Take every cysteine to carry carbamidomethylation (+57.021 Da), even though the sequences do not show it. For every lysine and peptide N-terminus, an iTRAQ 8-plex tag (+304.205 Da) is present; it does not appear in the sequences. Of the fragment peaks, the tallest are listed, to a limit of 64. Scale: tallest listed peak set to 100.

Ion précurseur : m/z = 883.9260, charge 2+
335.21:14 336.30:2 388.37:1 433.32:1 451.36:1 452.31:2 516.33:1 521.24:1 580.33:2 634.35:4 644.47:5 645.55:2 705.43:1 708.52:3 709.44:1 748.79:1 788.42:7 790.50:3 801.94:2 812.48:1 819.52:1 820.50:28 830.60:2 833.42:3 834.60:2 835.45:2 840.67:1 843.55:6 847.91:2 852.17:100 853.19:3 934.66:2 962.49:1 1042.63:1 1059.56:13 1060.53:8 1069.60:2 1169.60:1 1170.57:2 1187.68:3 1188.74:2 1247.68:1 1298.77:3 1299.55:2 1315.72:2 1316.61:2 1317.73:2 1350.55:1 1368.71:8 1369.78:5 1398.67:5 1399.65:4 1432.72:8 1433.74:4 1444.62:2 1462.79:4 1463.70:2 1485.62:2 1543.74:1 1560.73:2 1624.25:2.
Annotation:
335.21 → y2
452.31 → b1
521.24 → y4
634.35 → y5
708.52 → b3
709.44 → b3 iso1
788.42 → b4-NH3
833.42 → y7
1059.56 → y9
1060.53 → y9 iso1
1187.68 → y10
1188.74 → y10 iso1
1298.77 → y11-NH3
1432.72 → b10
1433.74 → b10 iso1
Candidates, best first:
1. M(ox)QQPEQALADCR | near certain, 99%
Elemental formula: C64[13C]7H119N22[15N]O25S2 | Calculated monoisotopic mass: 1765.8394 Da | Precursor error: -1.1 ppm | Share of listed intensity explained: 26% | Bonds covered: 7 of 11 | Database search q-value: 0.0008 | Source protein: E3 ubiquitin-protein ligase CHIP (Stub1, A6HD62) | Measured neutral mass: 1765.837 Da | Residues the ladder does not order: P4-E5, Q6-A7, A9-D10, C11-R12

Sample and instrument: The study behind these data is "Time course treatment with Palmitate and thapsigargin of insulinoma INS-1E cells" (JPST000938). In terms of species, the sample is from Rattus rattus. Recorded for this sample: material: INS-1E insulinoma cells; strain: INS-1E. The protease here was trypsin. Setup: LTQ Orbitrap Velos, CID. Fragment m/z values are accurate only to about 0.5.